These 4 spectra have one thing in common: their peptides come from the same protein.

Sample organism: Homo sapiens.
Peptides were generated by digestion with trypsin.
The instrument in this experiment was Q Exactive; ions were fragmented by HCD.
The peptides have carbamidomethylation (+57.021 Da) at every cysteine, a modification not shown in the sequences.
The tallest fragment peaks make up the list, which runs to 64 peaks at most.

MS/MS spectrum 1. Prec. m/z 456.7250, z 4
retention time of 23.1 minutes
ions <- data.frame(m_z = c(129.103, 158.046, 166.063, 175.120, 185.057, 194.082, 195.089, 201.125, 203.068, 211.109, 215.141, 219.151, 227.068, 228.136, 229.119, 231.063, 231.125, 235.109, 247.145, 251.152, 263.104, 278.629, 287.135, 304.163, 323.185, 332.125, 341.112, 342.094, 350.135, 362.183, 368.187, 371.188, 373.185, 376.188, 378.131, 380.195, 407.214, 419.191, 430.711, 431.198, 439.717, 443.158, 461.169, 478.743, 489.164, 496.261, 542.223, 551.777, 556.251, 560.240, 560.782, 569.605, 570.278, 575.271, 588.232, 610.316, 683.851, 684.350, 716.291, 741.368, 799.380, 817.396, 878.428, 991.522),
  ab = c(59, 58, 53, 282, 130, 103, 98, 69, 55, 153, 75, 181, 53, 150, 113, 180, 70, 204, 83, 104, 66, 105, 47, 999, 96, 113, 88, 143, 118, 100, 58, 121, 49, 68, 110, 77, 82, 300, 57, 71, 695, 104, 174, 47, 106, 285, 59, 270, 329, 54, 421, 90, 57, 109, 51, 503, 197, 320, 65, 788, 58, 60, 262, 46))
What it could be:
  VQDDFVEIHGKHN[+0.9840]ER (confident, 99%)
Marked peaks: 304.163 is y(2); 741.368 is y(6); 439.717 is y(7)^2; 610.316 is y(10)^2; 560.782 is y(9)^2; 556.251 is y(4); 684.350 is y(5); 419.191 is y(3); 496.261 is y(8)^2; 175.120 is y(1); 551.777 is y(9)-H2O^2; 878.428 is y(7); 235.109 is int(DF-CO); 683.851 is y(11)^2; 219.151 is int(FV-CO); 231.063 is int(DD); 211.109 is b(2)-NH3; 228.136 is b(2); 371.188 is y(6)^2; 229.119 is int(VE); 378.131 is int(DDF); 278.629 is y(4)^2; 251.152 is int(IH); 362.183 is y(6)-H2O^2; 195.089 is int(HG); 323.185 is int(HGK); 247.145 is int(FV); 407.214 is y(10)^3; 380.195 is int(EIH); 201.125 is int(VE-CO); 376.188 is int(FVE); 263.104 is int(DF); 430.711 is y(7)-H2O^2; 203.068 is int(DD-CO); 588.232 is b(5)-NH3; 287.135 is y(2)-NH3; 991.522 is y(8)

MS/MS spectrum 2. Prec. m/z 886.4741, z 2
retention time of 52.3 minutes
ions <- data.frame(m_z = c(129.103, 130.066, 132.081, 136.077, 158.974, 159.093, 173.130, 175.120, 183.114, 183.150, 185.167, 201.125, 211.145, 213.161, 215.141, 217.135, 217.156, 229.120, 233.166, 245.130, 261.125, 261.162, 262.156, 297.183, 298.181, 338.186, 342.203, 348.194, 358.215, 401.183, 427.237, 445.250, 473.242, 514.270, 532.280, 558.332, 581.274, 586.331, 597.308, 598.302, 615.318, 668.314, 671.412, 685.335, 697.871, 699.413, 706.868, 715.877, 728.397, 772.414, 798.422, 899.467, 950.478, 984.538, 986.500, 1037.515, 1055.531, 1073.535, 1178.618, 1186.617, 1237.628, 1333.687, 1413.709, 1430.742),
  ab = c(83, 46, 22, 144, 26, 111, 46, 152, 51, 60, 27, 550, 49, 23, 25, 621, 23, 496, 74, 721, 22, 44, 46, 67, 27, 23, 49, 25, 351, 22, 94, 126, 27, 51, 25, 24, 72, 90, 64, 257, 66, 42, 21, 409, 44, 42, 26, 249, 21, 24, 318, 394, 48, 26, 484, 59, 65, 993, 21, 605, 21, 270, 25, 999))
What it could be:
  DLLPFLSSTISPYYR (confident, 99%)
Marked peaks: 1430.742 is y(12); 1073.535 is y(9); 245.130 is int(PF); 217.135 is int(PF-CO); 1186.617 is y(10); 201.125 is a(2); 229.120 is b(2); 986.500 is y(8); 685.335 is y(5); 899.467 is y(7); 358.215 is int(LPF); 798.422 is y(6); 1333.687 is y(11); 598.302 is y(4); 715.877 is y(12)^2; 175.120 is y(1); 136.077 is Imm-Y; 445.250 is int(PFLS); 586.331 is b(5); 233.166 is int(FL-CO); 581.274 is y(4)-NH3; 1055.531 is y(9)-H2O; 183.150 is int(LP-CO); 342.203 is b(3); 211.145 is int(LP); 261.162 is int(FL); 668.314 is y(5)-NH3; 699.413 is b(6); 706.868 is y(12)-H2O^2; 215.141 is int(TI); 348.194 is int(FLS); 532.280 is int(PFLSS); 1413.709 is y(12)-NH3; 772.414 is y(13)^2; 558.332 is a(5); 338.186 is y(2); 261.125 is int(PY); 671.412 is a(6)

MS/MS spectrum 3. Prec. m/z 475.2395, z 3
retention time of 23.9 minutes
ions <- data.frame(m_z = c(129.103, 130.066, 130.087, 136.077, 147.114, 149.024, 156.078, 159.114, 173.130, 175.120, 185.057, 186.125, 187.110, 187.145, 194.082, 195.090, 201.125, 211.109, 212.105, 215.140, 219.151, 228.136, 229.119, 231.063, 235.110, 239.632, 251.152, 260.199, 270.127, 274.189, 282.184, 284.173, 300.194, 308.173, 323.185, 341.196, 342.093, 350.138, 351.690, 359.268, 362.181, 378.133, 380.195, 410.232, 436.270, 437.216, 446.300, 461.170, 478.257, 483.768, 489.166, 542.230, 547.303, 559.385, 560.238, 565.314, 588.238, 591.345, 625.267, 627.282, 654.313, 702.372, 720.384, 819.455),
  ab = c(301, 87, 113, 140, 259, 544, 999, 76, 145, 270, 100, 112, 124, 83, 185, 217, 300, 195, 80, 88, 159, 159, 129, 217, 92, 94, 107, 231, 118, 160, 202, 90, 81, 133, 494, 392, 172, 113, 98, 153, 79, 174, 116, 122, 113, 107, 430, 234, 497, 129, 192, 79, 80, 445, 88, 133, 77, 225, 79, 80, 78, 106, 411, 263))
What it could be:
  VQDDFVEIHGKH (confident, 99%)
Marked peaks: 156.078 is y(1); 478.257 is y(4); 323.185 is y(3)-H2O; 720.384 is y(6); 341.196 is y(3); 819.455 is y(7); 591.345 is y(5); 211.109 is b(2)-NH3; 378.133 is int(DDF); 228.136 is b(2); 308.173 is int(IHG); 483.768 is y(8)^2; 410.232 is y(7)^2; 380.195 is int(EIH); 436.270 is int(IHGK); 437.216 is int(EIHG); 702.372 is y(6)-H2O; 351.690 is y(6)-H2O^2; 239.632 is y(4)^2; 284.173 is y(2); 654.313 is y(11)-NH3^2; 588.238 is b(5)-NH3

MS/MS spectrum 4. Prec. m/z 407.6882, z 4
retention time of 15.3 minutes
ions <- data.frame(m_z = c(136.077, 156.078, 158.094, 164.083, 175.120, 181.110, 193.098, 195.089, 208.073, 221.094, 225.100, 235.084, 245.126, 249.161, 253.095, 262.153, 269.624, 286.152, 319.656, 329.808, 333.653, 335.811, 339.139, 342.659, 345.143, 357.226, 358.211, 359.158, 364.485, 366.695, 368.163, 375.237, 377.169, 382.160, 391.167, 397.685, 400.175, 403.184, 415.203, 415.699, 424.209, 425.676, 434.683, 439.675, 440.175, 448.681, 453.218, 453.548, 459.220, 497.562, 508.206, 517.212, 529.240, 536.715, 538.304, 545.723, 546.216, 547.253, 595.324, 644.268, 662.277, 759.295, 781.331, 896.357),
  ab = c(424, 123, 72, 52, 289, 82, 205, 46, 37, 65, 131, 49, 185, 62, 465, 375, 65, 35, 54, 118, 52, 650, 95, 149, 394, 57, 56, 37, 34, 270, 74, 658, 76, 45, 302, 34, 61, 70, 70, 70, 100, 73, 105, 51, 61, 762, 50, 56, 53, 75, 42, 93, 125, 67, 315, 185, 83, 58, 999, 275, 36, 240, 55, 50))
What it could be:
  HN[+0.9840]ERQDDHGYISR (fairly confident, 95%)
Marked peaks: 595.324 is y(5); 448.681 is b(7)^2; 375.237 is y(3); 253.095 is b(2); 136.077 is Imm-Y; 345.143 is b(8)^3; 262.153 is y(2); 538.304 is y(4); 391.167 is b(6)^2; 175.120 is y(1); 366.695 is y(6)^2; 193.098 is int(GY-CO); 245.126 is y(2)-NH3; 545.723 is b(9)^2; 225.100 is a(2); 529.240 is int(N[+0.9840]ERQ); 424.209 is y(7)^2; 517.212 is b(8)^2; 497.562 is y(12)^3; 158.094 is y(1)-NH3; 403.184 is prec-H2O^4; 415.699 is y(7)-NH3^2; 415.203 is y(7)-H2O^2; 536.715 is b(9)-H2O^2; 221.094 is int(GY); 269.624 is b(4)^2; 357.226 is y(3)-H2O; 358.211 is y(3)-NH3; 781.331 is b(6); 459.220 is y(11)^3; 333.653 is b(5)^2; 439.675 is b(7)-H2O^2; 896.357 is b(7); 235.084 is b(2)-H2O; 195.089 is int(HG); 382.160 is b(6)-H2O^2; 508.206 is b(8)-H2O^2; 286.152 is int(ER)

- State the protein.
  Alpha-crystallin A chain (CRYAA, P02489).

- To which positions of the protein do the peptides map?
  DLLPFLSSTISPYYR (35-49), VQDDFVEIHGKH (89-100), VQDDFVEIHGKHNER (89-103), HNERQDDHGYISR (100-112).

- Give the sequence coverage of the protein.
  The peptides cover 39 of the 173 residues, i.e. 23%.